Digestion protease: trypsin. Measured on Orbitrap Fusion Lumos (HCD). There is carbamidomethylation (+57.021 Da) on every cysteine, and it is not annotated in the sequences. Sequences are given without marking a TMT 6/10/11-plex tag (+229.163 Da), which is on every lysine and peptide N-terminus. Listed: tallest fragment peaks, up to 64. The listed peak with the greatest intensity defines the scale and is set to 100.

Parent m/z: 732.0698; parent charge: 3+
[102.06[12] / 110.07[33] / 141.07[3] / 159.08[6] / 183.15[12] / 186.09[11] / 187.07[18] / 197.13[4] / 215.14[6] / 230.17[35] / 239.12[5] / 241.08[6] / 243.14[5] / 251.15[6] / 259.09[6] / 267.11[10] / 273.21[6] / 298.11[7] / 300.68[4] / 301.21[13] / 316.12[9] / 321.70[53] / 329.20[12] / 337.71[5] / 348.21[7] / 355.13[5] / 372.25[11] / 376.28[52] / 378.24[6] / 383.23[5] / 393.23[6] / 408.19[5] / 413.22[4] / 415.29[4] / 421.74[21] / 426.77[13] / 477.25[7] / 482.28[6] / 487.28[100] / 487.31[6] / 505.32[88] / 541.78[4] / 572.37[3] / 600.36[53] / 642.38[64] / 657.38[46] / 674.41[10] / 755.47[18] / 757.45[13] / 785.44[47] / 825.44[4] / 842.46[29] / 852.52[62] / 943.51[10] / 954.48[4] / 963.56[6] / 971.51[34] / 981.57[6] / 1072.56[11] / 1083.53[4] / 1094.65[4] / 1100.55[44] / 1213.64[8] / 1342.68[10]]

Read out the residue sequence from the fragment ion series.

Precursor m/z 732.0698 at 3+ works out to 2193.188 Da neutral mass.

Reading the y ions from the C-terminus, with water plus a proton (19.018) as the start:
y1 376.28: +357.26 = K(+229.16)
y2 505.32: +129.04 = E
y3 642.38: +137.06 = H
y4 755.47: +113.09 = L/I
y5 852.52: +97.05 = P
y6 981.57: +129.05 = E
y7 1094.65: +113.08 = L/I
Intact peptide (MH+) less the final y ion: 1099.54 = a gap, left open

b series (read from the N-terminus; start 1.007, a proton):
b1 301.21: +300.20 = A with the terminal +229.16
b2 372.25: +71.04 = A
b3 487.28: +115.03 = D
b4 600.36: +113.08 = L/I
b5 657.38: +57.02 = G
b6 785.44: +128.06 = Q
b7 842.46: +57.02 = G
b8 971.51: +129.05 = E
b9 1100.55: +129.04 = E
b10 1213.64: +113.09 = L/I
b11 1342.68: +129.04 = E

Peptide match AADLGQGEELEPLHEK; calc. mass 2193.168 Da. Telling L from I takes more than these masses.

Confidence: 99%
Annotation: y1 at 376.28, y2 at 505.32, y3 at 642.38, y3(2+) at 321.70, y4 at 755.47, y4(2+) at 378.24, y5 at 852.52, y5(2+) at 426.77, y6 at 981.57, y7 at 1094.65, b1 at 301.21, b2 at 372.25, b3 at 487.28, b4 at 600.36, b5 at 657.38, b6 at 785.44, b7 at 842.46, b8 at 971.51, b9 at 1100.55, b10 at 1213.64, b11 at 1342.68, y2-H2O at 487.31, y6-H2O at 963.56, y6-H2O(2+) at 482.28, b7-NH3 at 825.44, b8-NH3 at 954.48, b9-NH3 at 1083.53, a1 at 273.21, a4 at 572.37, a6 at 757.45, a8 at 943.51, a9 at 1072.56, int(AD-CO) at 159.08, int(GQ) at 186.09, int(AD) at 187.07, int(EL-CO) at 215.14, int(HE-CO) at 239.12, int(EE-H2O) at 241.08, int(EL) at 243.14, int(LH) at 251.15, int(EE) at 259.09, int(HE) at 267.11, int(GEE-H2O) at 298.11, int(GEE) at 316.12, int(PLH) at 348.21, int(EPLH) at 477.25, Imm-E at 102.06, Imm-H at 110.07, whole tag at 230.17